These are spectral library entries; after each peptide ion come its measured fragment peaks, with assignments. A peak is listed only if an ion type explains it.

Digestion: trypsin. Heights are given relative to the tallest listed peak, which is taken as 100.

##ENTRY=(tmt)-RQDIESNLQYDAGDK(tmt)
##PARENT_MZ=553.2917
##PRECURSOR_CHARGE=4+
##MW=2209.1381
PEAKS
136.076 <51> = imm Y
230.170 <37> = whole tag
279.097 <10> = int YD
315.182 <22> = b3++
371.723 <3> = b4++
376.276 <52> = y1
436.244 <22> = b5++
470.756 <15> = b6-H2O++
473.292 <4> = y2-H2O
479.762 <17> = b6++
491.301 <17> = y2
527.776 <12> = b7-H2O++
528.274 <13> = b7-NH3++
536.782 <100> = b7++
548.324 <44> = y3
593.325 <23> = b8++
612.330 <5> = b3-NH3
619.359 <24> = y4
657.352 <20> = b9++
734.388 <14> = y5
851.423 <5> = b13-H2O++
897.449 <5> = y6
1072.555 <9> = b7
Confidence in the match: 99%